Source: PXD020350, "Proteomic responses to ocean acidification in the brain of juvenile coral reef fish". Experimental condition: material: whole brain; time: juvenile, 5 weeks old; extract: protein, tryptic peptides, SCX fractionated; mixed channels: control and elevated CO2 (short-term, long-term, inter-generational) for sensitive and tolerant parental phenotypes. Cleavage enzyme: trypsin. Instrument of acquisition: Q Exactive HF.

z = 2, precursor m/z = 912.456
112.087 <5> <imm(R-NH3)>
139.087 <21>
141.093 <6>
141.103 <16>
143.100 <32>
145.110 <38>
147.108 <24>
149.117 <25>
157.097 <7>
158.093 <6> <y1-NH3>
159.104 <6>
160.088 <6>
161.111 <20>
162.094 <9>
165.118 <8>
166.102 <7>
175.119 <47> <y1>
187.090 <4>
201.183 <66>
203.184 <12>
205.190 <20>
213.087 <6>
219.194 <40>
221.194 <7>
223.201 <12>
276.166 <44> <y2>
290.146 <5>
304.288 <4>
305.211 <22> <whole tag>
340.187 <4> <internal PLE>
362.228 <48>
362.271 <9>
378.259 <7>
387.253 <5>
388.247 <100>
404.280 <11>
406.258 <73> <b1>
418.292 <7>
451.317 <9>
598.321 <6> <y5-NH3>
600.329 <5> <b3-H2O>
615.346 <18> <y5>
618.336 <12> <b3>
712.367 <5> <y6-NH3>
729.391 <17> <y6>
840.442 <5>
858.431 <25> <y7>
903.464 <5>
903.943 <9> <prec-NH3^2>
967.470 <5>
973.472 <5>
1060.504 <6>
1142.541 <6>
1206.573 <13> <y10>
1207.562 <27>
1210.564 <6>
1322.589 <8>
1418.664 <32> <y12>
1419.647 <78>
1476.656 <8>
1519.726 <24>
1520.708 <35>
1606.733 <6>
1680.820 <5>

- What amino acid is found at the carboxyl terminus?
  Arginine (R)

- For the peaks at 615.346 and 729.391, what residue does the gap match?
  The spacing comes out at 114.045. That corresponds to asparagine (N), residue mass 114.043.

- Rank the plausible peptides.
  [+304.2054]-TPDFSNENPLETR - near certain, 99%

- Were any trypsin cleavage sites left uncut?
  Missed sites: 0.

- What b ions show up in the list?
  b1 and b3.

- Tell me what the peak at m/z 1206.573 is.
  m/z 1206.573 = y10; the last 10 residues (FSNENPLETR), charge 1+.